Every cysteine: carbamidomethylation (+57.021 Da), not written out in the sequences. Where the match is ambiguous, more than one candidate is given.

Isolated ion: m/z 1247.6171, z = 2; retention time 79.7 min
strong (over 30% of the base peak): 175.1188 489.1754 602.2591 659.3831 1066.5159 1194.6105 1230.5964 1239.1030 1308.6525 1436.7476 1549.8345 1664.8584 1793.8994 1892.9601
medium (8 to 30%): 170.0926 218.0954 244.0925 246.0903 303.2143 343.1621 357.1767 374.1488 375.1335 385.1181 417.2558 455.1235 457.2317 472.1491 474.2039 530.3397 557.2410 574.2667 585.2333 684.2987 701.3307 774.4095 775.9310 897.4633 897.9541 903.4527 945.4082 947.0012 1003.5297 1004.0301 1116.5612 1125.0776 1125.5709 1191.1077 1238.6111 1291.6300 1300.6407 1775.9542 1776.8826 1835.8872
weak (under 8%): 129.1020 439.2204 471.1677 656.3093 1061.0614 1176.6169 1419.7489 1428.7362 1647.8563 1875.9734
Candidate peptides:
1. NMQDLVEDLKNKYEDEINKR, 0.99
Molecular formula: C105H172N30O38S
Calculated monoisotopic mass: 2493.2170 Da
Precursor mass error: +1.1 ppm
Cleavages seen: 18 of 19
Measured neutral mass: 2493.220 Da
Order not fixed by the main ion series: N1-M2
Fragment annotation:
| m/z | ion |
|---|---|
| 175.12 | y(1) |
| 303.21 | y(2) |
| 417.26 | y(3) |
| 530.34 | y(4) |
| 659.38 | y(5) |
| 774.41 | y(6) |
| 903.45 | y(7) |
| 1066.52 | y(8) |
| 1194.61 | y(9) |
| 1308.65 | y(10) |
| 1436.75 | y(11) |
| 1549.83 | y(12) |
| 1664.86 | y(13) |
| 1793.90 | y(14) |
| 1892.96 | y(15) |
| 1003.53 | y(16)++ |
| 1125.08 | y(18)++ |
| 246.09 | b(2) |
| 374.15 | b(3) |
| 489.18 | b(4) |
| 602.26 | b(5) |
| 701.33 | b(6) |
| 1291.63 | y(10)-NH3 |
| 1776.88 | y(14)-NH3 |
| 1116.56 | y(18)-NH3++ |
| 471.17 | b(4)-H2O |
| 472.15 | b(4)-NH3 |
| 585.23 | b(5)-NH3 |
| 684.30 | b(6)-NH3 |
| 218.10 | a(2) |
| 574.27 | a(5) |
| 1238.61 | prec-H2O++ |
| 1239.10 | prec-NH3++ |
| 244.09 | internal-QD |
| 357.18 | internal-QDL |
| 375.13 | internal-MQD |
| 457.23 | internal-DLVE |
| 1004.03 | y(16)++ iso1 |
| 1125.57 | y(18)++ iso1 |

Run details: The sample analysed here came from Homo sapiens. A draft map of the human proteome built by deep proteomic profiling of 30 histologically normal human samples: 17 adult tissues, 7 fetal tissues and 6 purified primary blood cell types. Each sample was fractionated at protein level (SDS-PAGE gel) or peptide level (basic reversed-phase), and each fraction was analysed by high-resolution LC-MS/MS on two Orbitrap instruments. Experimental condition: clinical group: histologically normal; time: adult; material: urinary bladder; extract: SDS-PAGE gel protein fractionation; method: gel fractionation, LTQ Orbitrap Elite; fraction: 01. The proteins had been digested by trypsin. Dissociation method: HCD.